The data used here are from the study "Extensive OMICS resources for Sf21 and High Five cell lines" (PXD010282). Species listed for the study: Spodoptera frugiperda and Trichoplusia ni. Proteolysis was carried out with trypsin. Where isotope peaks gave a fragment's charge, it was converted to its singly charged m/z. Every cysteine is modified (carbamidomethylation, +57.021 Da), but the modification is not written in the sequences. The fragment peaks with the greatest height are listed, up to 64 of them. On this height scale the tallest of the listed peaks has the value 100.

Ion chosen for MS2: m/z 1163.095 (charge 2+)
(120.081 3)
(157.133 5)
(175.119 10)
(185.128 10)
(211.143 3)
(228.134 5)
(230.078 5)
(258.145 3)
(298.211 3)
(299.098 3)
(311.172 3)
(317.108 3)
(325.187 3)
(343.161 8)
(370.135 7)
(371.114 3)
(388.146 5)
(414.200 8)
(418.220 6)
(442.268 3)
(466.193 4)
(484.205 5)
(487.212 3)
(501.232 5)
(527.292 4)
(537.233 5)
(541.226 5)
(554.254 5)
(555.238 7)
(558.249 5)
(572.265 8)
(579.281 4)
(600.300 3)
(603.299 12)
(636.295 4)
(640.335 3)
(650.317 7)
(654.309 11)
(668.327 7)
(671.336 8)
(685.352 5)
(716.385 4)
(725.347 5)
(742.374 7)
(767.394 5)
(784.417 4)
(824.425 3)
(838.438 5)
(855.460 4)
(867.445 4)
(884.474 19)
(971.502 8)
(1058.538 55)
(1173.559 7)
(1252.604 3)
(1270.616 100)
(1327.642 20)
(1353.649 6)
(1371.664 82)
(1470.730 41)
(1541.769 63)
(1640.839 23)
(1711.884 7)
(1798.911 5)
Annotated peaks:
y12 1270.62
y13 1371.66
y15 1541.77
y10 1058.54
y14 1470.73
y16 1640.84
y8 884.47
y5 603.30
y1 175.12
b2 185.13
y9 971.50
int. ALND 414.20
int. LND 343.16
y17 1711.88
int. PDSSPA 555.24
y11 1173.56
b7-NH3 668.33
y3 418.22
y13-H2O 1353.65
int. ND 230.08
y18 1798.91
b7 685.35
int. PDSSP 484.21
int. NDSA 388.15
b8-NH3 767.39
int. LN 228.13
a2 157.13
b9-NH3 838.44
b9 855.46
y8-NH3 867.45
y6 716.39
b8 784.42
y12-H2O 1252.60
int. NDS-H2O 299.10
int. NDS 317.11
b3 298.21
int. SAV 258.15
What it could be:
- LALNDSAVAVTPDSSPALGQGWR [99%]
Mods: none; Elemental formula: C101H161N29O34; Theoretical neutral mass: 2324.1761 Da; Share of listed intensity explained: 79%; Bonds covered: 17 of 22; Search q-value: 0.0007; Precursor neutral mass: 2324.175 Da; Residues whose order the peaks leave open: L1-A2, N4-D5, P16-A17, G19-Q20, G21-W22